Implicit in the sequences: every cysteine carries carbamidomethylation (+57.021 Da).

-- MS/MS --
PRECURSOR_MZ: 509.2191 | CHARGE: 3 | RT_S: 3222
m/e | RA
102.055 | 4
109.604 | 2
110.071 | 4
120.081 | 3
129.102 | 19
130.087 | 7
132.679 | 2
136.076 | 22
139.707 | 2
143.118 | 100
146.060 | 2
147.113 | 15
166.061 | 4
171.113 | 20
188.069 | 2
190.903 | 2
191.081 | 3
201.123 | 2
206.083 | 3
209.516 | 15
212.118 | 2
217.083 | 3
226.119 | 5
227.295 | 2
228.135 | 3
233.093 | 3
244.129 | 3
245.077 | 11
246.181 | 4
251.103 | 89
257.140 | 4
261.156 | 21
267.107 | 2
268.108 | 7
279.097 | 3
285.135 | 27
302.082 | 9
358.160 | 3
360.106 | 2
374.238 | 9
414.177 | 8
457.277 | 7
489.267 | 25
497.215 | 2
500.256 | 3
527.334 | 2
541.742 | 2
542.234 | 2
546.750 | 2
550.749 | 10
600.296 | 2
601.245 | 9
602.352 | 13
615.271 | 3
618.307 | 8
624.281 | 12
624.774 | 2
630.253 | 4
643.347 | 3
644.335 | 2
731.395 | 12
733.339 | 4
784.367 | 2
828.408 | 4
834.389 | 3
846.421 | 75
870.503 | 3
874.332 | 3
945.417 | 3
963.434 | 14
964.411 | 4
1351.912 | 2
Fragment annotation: y1 147.113, y2 261.156, y3 374.238, y4 489.267, y5 618.307, y6 733.339, y7 834.389, y8 963.434, y9(2+) 550.749, y10(2+) 624.281, b2 279.097, y1-H2O 129.102, y1-NH3 130.087, y2-NH3 244.129, y5-H2O 600.296, y6-H2O(2+) 358.160, y8-H2O 945.417, y9-H2O(2+) 541.742, y9-NH3(2+) 542.234, y10-H2O(2+) 615.271, a2 251.103, internal DED 360.106, internal FHE 414.177, imm(E) 102.055, imm(H) 110.071, imm(F) 120.081, imm(Y) 136.076
Likeliest peptide: DYFHETDEDINK 99%
Mods: none
Formula: C66H92N16O26
Theoretical neutral mass: 1524.6369 Da
Mass error: -0.9 ppm
Explained intensity: 43%
Cleavages seen: 10 of 11
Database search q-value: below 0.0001
Protein match: Triosephosphate isomerase (tpiA, A0A3S6QSM0)
Residues: 100-111
Protein's organism: Liquorilactobacillus hordei
Precursor neutral mass: 1524.635 Da

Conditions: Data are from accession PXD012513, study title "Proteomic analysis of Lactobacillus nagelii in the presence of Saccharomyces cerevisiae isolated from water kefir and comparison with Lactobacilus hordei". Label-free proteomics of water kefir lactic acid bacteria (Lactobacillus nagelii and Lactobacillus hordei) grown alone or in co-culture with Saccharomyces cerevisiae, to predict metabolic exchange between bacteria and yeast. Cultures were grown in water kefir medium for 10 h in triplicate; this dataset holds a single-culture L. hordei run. Sample details: organism: Liquorilactobacillus hordei; strain: TMW 1.1822; material: whole culture cells; treatment: none (single culture); time: 10 hour; medium: water kefir medium. The enzyme used for digestion was trypsin. How were the spectra acquired? On Q Exactive HF, using HCD.